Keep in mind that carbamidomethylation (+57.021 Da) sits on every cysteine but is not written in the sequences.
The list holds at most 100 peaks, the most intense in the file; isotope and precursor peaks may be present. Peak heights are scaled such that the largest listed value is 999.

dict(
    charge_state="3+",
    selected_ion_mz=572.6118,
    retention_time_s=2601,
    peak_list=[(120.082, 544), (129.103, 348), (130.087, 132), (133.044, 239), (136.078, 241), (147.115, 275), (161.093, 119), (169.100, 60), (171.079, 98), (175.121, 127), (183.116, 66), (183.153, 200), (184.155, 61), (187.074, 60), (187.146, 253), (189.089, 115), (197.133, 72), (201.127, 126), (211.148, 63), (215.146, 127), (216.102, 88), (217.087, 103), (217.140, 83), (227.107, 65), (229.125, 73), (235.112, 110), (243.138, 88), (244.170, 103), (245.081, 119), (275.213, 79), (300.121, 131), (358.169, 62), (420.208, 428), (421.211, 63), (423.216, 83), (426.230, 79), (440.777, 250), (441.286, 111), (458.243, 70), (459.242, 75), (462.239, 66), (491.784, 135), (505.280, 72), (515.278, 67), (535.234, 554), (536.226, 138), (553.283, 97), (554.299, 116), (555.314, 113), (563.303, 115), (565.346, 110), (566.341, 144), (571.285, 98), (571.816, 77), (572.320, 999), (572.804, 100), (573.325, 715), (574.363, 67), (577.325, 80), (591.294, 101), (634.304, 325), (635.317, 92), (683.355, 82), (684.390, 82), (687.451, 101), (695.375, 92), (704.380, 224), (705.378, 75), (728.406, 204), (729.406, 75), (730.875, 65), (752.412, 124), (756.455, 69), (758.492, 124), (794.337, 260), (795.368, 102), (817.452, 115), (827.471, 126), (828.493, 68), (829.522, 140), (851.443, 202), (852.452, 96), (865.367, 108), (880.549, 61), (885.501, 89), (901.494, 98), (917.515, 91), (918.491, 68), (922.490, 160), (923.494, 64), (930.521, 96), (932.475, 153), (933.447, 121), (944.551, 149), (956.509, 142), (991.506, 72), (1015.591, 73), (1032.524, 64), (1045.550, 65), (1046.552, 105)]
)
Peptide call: SPTHPALFACVDGMGR [almost certain, 99%]
Elemental formula: C73H114N22O22S2; Theoretical neutral mass: 1714.7919 Da; Mass error: +12.6 ppm; Share of listed intensity explained: 27%; Bond coverage: 8 of 15; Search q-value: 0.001; Protein match: Cytoplasmic dynein 1 intermediate chain 2 (DYNC1I2, Q13409); Measured neutral mass: 1714.814 Da; Stretches of unproven order: S1-A6, G13-G15
Fragment matches: 120.082 -> imm. F, 133.044 -> imm. C(cam), 175.121 -> y1, 420.208 -> y4, 421.211 -> y4 iso1, 426.230 -> b8²⁺, 535.234 -> y5, 563.303 -> a6, 591.294 -> b6, 634.304 -> y6, 704.380 -> b7, 705.378 -> b7 iso1, 794.337 -> y7, 851.443 -> b8, 852.452 -> b8 iso1, 865.367 -> y8, 922.490 -> b9, 923.494 -> b9 iso1

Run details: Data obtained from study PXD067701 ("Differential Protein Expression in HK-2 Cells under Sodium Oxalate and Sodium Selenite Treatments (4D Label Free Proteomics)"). The origin of the sample is Homo sapiens. The sample: strain: HK-2; material: cells; treatment: sodium oxalate. Proteins were subjected to digestion with trypsin. Fragmentation by HCD; spectra measured on Q Exactive.